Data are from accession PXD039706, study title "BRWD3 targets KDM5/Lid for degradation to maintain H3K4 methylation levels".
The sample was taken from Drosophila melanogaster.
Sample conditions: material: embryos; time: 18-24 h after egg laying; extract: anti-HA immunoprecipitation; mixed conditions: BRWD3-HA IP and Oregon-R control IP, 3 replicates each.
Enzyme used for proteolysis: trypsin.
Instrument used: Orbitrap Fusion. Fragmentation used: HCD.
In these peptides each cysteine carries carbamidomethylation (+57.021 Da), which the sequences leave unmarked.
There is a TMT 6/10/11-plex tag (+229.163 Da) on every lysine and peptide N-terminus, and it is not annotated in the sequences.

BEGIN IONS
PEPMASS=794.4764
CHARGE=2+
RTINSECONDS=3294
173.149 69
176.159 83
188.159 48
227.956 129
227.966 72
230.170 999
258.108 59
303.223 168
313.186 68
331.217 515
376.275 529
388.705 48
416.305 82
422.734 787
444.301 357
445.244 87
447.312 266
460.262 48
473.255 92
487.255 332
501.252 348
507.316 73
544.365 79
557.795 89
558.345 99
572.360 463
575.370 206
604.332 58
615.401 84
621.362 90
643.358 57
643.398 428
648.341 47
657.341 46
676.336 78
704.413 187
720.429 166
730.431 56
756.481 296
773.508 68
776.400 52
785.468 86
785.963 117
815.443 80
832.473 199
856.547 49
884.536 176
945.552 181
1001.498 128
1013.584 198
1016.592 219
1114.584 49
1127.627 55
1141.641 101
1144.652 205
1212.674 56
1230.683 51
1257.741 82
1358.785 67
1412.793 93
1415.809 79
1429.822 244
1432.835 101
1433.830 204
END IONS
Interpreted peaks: 376.275 [y1 +K]; 447.312 [y2 +A]; 575.370 [y3 +Q]; 704.413 [y4 +E]; 832.473 [y5 +Q]; 945.552 [y6 +L]; 1016.592 [y7 +A]; 1144.652 [y8 +Q]; 1257.741 [y9 +I]; 331.217 [b1 +T]; 444.301 [b2 +I]; 572.360 [b3 +Q]; 643.398 [b4 +A]; 756.481 [b5 +L]; 884.536 [b6 +Q]; 1013.584 [b7 +E]; 1141.641 [b8 +Q]; 1212.674 [b9 +A]; 558.345 [y3-NH3]; 815.443 [y5-NH3]; 1127.627 [y8-NH3]; 303.223 [a1]; 416.305 [a2]; 544.365 [a3]; 615.401 [a4]; 856.547 [a6]; 785.468 [prec-H2O^2]; 785.963 [prec-NH3^2]; 258.108 [QE internal]; 313.186 [IQA internal]; 230.170 [cleaved tag]
Possible peptides:
- TIQALQEQAK (99%)
PTMs: only the fixed ones
Molecular formula: C64[13C]8H124N16[15N]2O21
Calculated monoisotopic mass: 1586.9398 Da
Cleavages seen: 9 of 9
Organism: Drosophila melanogaster
Stretches of unproven order: none